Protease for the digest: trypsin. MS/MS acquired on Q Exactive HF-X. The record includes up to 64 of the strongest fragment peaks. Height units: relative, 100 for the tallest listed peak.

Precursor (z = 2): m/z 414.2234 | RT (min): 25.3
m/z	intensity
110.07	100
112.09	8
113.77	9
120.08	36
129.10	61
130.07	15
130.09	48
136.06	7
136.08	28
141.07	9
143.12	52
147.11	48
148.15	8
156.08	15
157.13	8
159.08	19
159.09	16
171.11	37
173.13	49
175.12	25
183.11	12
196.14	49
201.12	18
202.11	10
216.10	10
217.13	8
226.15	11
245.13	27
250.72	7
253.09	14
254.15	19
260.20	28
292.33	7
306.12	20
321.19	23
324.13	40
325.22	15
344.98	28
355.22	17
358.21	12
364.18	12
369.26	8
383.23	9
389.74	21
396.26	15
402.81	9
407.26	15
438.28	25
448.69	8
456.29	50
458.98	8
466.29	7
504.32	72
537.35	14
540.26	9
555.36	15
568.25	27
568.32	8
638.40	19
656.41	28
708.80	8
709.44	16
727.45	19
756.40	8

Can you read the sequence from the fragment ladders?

The neutral mass calculated from the precursor m/z 414.2234 and charge 2+ is 826.432 Da.

y series, read from the C-terminus, beginning at water plus a proton (19.018):
y1 147.11: +128.09 = K
y2 260.20: +113.09 = L/I
y3 407.26: +147.06 = F
y4 504.32: +97.06 = P
y6 756.40: +252.08 = maybe D + H; order not shown
What remains between the final y ion and the whole peptide (MH+)? 71.04 = A

Reading from the N-terminal end, the b series starts at a proton (1.007):
b? 324.13: +323.12 = maybe H + W; order not shown
b? 568.25: +244.12 = maybe F + P, or L/I + M; order not shown
Spacing between the final b ion and MH+ minus water: 241.18 = maybe K + L/I; order not shown

The steps fix A<gap 252.08>PFLK, where a mass stands for residues that they leave open. L is written for L/I.

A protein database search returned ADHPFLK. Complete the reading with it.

DH weighs 252.086, for the gap of 252.08.
Total: 826.434 Da calculated, 826.432 Da from the precursor.

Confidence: 0.99
Interpreted peaks: 110.07 immonium H, 504.32 y4, 129.10 y1-H2O, 147.11 y1, 130.09 y1-NH3, 324.13 b3, 120.08 immonium F, 260.20 y2, 568.25 b5, 321.19 y5(2+), 306.12 b3-H2O, 159.08 a2, 407.26 y3, 358.21 internal PFL, 540.26 a5, 756.40 y6